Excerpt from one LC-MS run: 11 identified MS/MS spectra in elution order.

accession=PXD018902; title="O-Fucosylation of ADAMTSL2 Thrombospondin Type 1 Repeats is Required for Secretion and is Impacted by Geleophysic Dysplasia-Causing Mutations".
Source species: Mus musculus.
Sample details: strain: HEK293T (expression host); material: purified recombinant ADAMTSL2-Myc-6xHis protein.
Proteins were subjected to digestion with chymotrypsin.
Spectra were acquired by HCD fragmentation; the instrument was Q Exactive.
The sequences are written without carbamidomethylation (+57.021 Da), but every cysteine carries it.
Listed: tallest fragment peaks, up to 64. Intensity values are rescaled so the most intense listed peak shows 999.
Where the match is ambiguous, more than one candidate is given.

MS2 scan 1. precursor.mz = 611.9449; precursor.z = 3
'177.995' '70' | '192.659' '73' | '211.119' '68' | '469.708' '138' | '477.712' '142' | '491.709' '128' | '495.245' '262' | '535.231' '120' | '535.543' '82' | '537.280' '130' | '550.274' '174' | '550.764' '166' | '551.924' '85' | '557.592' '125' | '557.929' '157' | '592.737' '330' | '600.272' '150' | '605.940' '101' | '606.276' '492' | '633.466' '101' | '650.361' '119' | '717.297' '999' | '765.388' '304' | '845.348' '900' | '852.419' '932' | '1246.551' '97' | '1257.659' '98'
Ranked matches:
* ARVDCDQHSDIAQRY | 90%
PTMs: only the fixed ones | Calculated mass: 1832.8224 Da
Fragment matches:
717.297 b6
852.419 y7
845.348 b7
606.276 precursor-NH3^3+
592.737 b10^2+
765.388 y6
495.245 y8^2+
550.274 y9-H2O^2+
550.764 y9-NH3^2+
537.280 y4
491.709 b8^2+
535.231 b9^2+
650.361 y5
605.940 precursor-H2O^3+
211.119 b2-NH3

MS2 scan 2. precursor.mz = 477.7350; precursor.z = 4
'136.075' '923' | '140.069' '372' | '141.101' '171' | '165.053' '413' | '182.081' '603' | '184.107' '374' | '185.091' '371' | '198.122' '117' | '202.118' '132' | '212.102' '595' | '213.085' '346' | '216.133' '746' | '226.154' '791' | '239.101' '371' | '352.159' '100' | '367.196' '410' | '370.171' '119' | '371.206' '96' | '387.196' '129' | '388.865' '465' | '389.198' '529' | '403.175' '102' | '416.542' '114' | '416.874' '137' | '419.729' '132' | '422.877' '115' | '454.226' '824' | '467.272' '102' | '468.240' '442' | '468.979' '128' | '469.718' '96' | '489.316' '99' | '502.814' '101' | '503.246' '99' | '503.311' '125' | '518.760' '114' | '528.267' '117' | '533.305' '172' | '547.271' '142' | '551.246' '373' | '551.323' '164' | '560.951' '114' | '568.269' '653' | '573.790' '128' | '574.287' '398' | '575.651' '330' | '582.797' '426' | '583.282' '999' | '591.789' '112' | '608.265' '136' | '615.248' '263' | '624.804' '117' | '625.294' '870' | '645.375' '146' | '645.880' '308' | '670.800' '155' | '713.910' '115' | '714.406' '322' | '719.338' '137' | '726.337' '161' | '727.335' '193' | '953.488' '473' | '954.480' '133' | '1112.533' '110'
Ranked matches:
* QTPKIMRDPDTGNSKGY | 99%
PTMs: none | Calculated mass: 1906.9207 Da
Fragment matches:
583.282 b10-NH3^2+
136.075 Imm-Y
625.294 y6
454.226 y4
226.154 int PK
216.133 int SK
568.269 y5
182.081 y1
212.102 b2-H2O
953.488 b8-NH3
582.797 b10-H2O^2+
367.196 y3
551.246 y5-NH3
239.101 y2
213.085 b2-NH3
727.335 y13^2+
726.337 y7
670.800 y12^2+
719.338 b13-NH3^2+
608.265 y6-NH3
202.118 a2
419.729 b7-NH3^2+
387.196 int GNSK
198.122 int SK-H2O
403.175 int MRD

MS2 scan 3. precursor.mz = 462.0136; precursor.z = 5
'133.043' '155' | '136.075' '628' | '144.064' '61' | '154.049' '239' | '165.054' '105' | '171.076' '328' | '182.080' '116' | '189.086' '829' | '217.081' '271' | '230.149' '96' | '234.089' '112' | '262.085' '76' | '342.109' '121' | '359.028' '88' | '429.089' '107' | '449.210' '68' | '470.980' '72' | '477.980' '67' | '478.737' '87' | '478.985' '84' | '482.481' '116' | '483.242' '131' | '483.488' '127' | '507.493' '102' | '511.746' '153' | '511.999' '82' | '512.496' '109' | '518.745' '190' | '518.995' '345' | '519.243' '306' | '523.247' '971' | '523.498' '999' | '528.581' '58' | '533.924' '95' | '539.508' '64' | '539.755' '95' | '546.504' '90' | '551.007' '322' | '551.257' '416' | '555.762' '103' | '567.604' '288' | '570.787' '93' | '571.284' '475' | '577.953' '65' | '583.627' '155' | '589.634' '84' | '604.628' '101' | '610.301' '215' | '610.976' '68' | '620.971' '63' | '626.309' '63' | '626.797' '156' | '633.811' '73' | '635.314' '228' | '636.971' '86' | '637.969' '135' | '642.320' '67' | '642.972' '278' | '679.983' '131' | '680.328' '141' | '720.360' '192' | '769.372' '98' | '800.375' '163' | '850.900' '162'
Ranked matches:
* SECTKTCGVGVRMRDVKCY | 90%
PTMs: only the fixed ones | Calculated mass: 2305.0436 Da
Fragment matches:
189.086 a2
136.075 Imm-Y
567.604 y14^3+
217.081 b2
610.301 y15^3+
720.360 y12^2+
800.375 y13^2+
850.900 y14^2+
133.043 Imm-C(cam)
342.109 y2
182.080 y1
555.762 y8-NH3^2+
533.924 y13^3+
633.811 y10-NH3^2+
642.320 y10^2+

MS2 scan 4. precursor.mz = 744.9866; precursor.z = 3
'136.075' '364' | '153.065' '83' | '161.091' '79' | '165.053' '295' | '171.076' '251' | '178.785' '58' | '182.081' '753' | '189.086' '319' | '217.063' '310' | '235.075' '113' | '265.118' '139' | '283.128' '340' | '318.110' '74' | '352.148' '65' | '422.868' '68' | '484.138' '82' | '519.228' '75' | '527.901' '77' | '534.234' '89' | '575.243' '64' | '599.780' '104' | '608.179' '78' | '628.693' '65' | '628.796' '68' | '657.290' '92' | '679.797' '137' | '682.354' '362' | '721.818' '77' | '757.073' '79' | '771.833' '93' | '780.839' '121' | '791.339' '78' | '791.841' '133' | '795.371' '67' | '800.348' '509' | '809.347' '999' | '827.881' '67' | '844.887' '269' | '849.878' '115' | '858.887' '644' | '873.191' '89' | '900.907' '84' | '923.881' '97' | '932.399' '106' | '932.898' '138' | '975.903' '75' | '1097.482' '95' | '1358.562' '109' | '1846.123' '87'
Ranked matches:
* KLSSHEPCSATCTTGVM(+15.99)STY | 90%
PTMs: oxidation on M17 | Calculated mass: 2231.9497 Da
Fragment matches:
809.347 b15^2+
182.081 y1
858.887 b16^2+
800.348 b15-H2O^2+
136.075 Imm-Y
682.354 b6
283.128 y2
189.086 int ST
217.063 int M(+15.99)S-H2O
171.076 int ST-H2O
265.118 y2-H2O
932.898 b17^2+ isotope
679.797 b12^2+
780.839 b14^2+
849.878 b16-H2O^2+
235.075 int M(+15.99)S
1358.562 b12
932.399 b17^2+
599.780 b11^2+
923.881 b17-NH3^2+
771.833 b14-H2O^2+
161.091 int ST-CO
721.818 b13-NH3^2+
975.903 b18^2+
352.148 y3-H2O

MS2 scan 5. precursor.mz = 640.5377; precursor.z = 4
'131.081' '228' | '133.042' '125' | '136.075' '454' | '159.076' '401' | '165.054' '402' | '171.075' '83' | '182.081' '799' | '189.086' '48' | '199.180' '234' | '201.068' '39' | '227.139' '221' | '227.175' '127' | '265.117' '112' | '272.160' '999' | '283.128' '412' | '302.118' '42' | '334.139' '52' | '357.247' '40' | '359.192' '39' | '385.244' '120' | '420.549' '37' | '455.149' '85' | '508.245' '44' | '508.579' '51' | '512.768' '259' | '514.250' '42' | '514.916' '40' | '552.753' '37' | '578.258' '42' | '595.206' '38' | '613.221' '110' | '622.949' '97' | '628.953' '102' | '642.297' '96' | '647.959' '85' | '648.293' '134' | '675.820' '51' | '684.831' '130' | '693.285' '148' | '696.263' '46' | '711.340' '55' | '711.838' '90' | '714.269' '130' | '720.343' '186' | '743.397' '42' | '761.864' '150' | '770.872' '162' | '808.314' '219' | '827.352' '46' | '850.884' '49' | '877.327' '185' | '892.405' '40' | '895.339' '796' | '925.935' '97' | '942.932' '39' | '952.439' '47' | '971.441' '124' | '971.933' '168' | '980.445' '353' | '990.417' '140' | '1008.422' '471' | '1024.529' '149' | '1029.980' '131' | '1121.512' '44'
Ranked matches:
* RWKLSSHEPCSATCTTGVMSTY | 90%
PTMs: only the fixed ones | Calculated mass: 2558.1352 Da
Fragment matches:
182.081 y1
136.075 Imm-Y
283.128 y2
980.445 b17^2+
512.768 b8^2+
227.139 b3-H2O^2+
720.343 b12^2+
971.933 b17-NH3^2+
770.872 b13^2+
761.864 b13-H2O^2+
1024.529 b8
1029.980 b18^2+
684.831 b11^2+
133.042 Imm-C(cam)
971.441 b17-H2O^2+
265.117 y2-H2O
711.838 b12-NH3^2+
711.340 b12-H2O^2+
675.820 b11-H2O^2+
850.884 b14^2+
514.250 b13^3+
892.405 b15-H2O^2+
359.192 int TTGV
942.932 b16-H2O^2+

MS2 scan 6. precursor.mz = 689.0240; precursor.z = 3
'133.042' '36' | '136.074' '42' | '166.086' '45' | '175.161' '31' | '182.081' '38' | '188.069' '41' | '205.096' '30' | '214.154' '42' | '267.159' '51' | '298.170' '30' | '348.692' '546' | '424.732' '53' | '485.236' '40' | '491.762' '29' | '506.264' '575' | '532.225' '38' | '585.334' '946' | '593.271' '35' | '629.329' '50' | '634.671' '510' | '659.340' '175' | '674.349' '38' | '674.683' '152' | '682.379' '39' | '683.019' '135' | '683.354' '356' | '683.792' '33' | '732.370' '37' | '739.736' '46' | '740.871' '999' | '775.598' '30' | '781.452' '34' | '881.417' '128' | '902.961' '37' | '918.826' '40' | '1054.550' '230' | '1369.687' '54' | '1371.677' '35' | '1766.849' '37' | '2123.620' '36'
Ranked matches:
* RTVLDPVTGDLSDTRTRY | 90%
PTMs: none | Calculated mass: 2064.0600 Da
Fragment matches:
740.871 y13^2+
585.334 b5
506.264 y8^2+
348.692 y5^2+
683.354 precursor-NH3^3+
1054.550 b10
683.019 precursor-H2O^3+
881.417 y7-NH3
1369.687 b13
136.074 Imm-Y
182.081 y1
781.452 b7
298.170 y4^2+

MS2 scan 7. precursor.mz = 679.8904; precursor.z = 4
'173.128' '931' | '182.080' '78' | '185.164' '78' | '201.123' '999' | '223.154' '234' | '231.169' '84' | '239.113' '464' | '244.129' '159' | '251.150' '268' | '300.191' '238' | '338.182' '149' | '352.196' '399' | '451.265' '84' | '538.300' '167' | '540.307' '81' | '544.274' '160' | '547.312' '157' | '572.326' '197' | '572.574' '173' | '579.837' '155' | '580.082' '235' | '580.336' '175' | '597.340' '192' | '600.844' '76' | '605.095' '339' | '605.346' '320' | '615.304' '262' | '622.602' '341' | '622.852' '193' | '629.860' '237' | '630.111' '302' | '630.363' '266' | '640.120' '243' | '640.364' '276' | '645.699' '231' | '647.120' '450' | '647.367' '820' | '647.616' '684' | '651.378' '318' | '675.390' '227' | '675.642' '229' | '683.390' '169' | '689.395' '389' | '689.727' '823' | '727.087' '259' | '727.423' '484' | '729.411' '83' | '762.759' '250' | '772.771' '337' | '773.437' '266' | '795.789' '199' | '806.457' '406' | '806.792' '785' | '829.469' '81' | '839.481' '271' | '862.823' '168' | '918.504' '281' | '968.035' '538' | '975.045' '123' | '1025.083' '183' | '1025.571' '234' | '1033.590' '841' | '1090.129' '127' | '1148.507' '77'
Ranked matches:
* SLVTHIPAGARDIQIVERKKSADVL | 90%
PTMs: none | Calculated mass: 2715.5395 Da
Fragment matches:
201.123 b2
173.128 a2
1033.590 y19^2+
689.727 y19^3+ isotope
806.792 y22^3+ isotope
727.423 y20^3+ isotope
806.457 y22^3+
352.196 int THI
689.395 y19^3+
605.095 y22^4+
772.771 y21^3+
605.346 y22^4+ isotope
651.378 b6
630.111 y23^4+ isotope
839.481 y23^3+
630.363 y23^4+ 2nd isotope
727.087 y20^3+
300.191 b3
629.860 y23^4+
675.642 precursor-NH3^4+
675.390 precursor-H2O^4+
1025.083 y19-NH3^2+
538.300 b5
338.182 int VTH
1090.129 y20^2+
231.169 y2
451.265 int LVTH
829.469 b23^3+

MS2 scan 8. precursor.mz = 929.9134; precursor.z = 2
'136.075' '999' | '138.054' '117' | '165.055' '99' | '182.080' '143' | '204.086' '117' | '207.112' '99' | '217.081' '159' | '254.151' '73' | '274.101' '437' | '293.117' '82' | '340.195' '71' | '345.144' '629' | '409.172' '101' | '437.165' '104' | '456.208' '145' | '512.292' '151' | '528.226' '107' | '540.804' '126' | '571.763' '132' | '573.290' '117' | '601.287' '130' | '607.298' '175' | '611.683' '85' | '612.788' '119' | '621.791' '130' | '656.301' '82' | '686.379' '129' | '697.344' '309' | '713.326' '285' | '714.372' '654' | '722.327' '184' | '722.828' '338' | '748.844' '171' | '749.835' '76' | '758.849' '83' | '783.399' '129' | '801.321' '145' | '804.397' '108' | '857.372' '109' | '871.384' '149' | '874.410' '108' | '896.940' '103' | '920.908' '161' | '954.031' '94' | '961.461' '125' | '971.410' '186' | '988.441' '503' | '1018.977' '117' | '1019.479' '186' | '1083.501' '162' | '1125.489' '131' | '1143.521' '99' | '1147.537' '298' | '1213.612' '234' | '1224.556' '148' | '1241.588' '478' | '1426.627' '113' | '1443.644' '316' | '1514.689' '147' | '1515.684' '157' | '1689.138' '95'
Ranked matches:
* QGRCVICGGPGVSDAYY | 99%
PTMs: only the fixed ones | Calculated mass: 1857.8138 Da
Fragment matches:
136.075 Imm-Y
714.372 b6
345.144 y2
988.441 b9
1241.588 b12
274.101 int SDA
1443.644 b14
697.344 b6-NH3
713.326 b14-H2O^2+
971.410 b9-NH3
722.327 b14^2+
748.844 b15-H2O^2+
920.908 precursor-H2O^2+
1515.684 b15 isotope
871.384 y8
1224.556 b12-NH3
1514.689 b15
456.208 int PGVSD
182.080 y1
571.763 b11^2+
1125.489 b11-NH3
601.287 b5
686.379 a6
612.788 b12-NH3^2+
573.290 a5
1426.627 b14-NH3
857.372 b7-NH3
874.410 b7
437.165 int SDAY
656.301 b13-NH3^2+
254.151 int PGV

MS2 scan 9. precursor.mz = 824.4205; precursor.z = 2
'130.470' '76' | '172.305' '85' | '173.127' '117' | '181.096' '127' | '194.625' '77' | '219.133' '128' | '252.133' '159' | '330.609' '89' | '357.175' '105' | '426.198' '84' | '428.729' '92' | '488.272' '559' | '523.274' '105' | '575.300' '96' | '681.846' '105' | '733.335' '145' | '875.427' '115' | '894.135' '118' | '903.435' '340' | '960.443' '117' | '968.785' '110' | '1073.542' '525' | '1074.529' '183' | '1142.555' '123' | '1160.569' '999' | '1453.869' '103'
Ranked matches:
* CLSRDTGLGLSPTASL | 90%
PTMs: only the fixed ones | Calculated mass: 1646.8298 Da
Fragment matches:
1160.569 b11
488.272 y5
1073.542 b10
903.435 b8
733.335 b6
219.133 y2
1142.555 b11-H2O
960.443 b9
357.175 int SPTA
575.300 y6

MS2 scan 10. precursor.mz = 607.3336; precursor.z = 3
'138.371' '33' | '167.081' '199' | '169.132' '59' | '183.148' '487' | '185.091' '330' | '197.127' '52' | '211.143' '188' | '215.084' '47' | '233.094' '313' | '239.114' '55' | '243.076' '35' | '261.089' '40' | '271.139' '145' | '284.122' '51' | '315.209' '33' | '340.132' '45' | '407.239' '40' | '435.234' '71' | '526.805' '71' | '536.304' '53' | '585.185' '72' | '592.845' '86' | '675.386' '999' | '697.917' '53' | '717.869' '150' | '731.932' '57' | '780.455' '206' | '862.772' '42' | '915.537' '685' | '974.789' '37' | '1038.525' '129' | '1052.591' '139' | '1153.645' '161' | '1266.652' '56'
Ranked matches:
* EMPLPVTHPVVRNALF | 90%
PTMs: none | Calculated mass: 1818.9815 Da
Fragment matches:
675.386 y12^2+
915.537 y8
183.148 int PL-CO
233.094 a2
780.455 y14^2+
211.143 int PL
1153.645 y10
1052.591 y9
435.234 int PVTH
526.805 y9^2+
169.132 int PV-CO
731.932 y13^2+
239.114 int TH
197.127 int PV
340.132 b3-H2O
261.089 b2
243.076 b2-H2O

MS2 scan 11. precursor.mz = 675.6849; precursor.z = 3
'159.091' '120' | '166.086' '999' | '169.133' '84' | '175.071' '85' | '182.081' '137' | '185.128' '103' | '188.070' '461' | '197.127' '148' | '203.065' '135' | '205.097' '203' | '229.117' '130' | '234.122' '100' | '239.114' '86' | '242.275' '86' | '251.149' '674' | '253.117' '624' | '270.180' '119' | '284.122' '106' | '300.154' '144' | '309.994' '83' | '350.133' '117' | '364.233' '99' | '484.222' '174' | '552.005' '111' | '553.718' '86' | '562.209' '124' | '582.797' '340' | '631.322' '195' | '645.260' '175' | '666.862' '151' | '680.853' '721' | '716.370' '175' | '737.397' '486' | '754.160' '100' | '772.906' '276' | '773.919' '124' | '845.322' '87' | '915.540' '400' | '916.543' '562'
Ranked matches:
* LHIQKTPADCPVIAIDSF | 99%
PTMs: only the fixed ones | Calculated mass: 2024.0401 Da
Fragment matches:
166.086 y1
680.853 b12^2+
251.149 b2
253.117 y2
737.397 b13^2+
582.797 b10^2+
772.906 b14^2+
631.322 b11^2+
197.127 int PV
300.154 int AID
203.065 int DS
229.117 int ID
350.133 y3-H2O
284.122 int PAD
185.128 int IA
364.233 b3
175.071 int DS-CO
169.133 int PV-CO